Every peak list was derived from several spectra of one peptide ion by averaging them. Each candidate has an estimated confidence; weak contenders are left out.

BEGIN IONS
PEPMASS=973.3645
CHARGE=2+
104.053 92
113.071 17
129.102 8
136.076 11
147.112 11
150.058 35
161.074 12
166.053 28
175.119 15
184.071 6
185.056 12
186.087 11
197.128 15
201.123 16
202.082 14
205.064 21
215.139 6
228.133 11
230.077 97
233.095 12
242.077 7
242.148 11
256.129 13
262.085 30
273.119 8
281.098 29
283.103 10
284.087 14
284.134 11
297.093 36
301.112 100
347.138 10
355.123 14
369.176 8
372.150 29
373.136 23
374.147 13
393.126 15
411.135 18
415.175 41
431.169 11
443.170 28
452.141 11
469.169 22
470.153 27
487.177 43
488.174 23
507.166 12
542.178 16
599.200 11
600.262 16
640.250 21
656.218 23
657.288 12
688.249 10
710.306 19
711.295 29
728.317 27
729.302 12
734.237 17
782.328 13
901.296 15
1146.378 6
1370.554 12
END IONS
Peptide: N[+0.9840]DAADLGAAGGMGGMGGMGGMM[+15.9949] [fairly confident] or N[+0.9840]DAADLGAAGGMGGMGGMGGM[+15.9949]M [doubtful]
The doubt is over which residue is modified.
Modified residues: deamidation on N1 and oxidation on M22 | Molecular formula: C73H120N22O30S5 | Monoisotopic mass: 1944.7144 Da | Bonds covered: 10 of 21 | Species: Escherichia coli | Residues the ladder does not order: N1-A4, D5-A8, G10-M12, G13-M15
Peak labels, assuming the first: 166.053 [y1+ +M[+15.9949]], 297.093 [y2+ +M], 411.135 [y4+ +GG], 542.178 [y5+ +M], 599.200 [y6+ +G], 656.218 [y7+ +G], 901.296 [y10+ +GGM], 1146.378 [y13+ +GGM], 373.136 [b4+], 729.302 [b8+], 233.095 [y2-CH4SO+], 347.138 [y4-CH4SO+], 393.126 [y4-H2O+], 284.087 [b3-H2O+], 355.123 [b4-H2O+], 470.153 [b5-H2O+], 640.250 [b7-H2O+], 711.295 [b8-H2O+], 782.328 [b9-H2O+], 186.087 [int(AGG)], 242.148 [int(LGA)], 104.053 [immonium M]

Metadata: The biological material was derived from Escherichia coli. Fragmentation was carried out by HCD.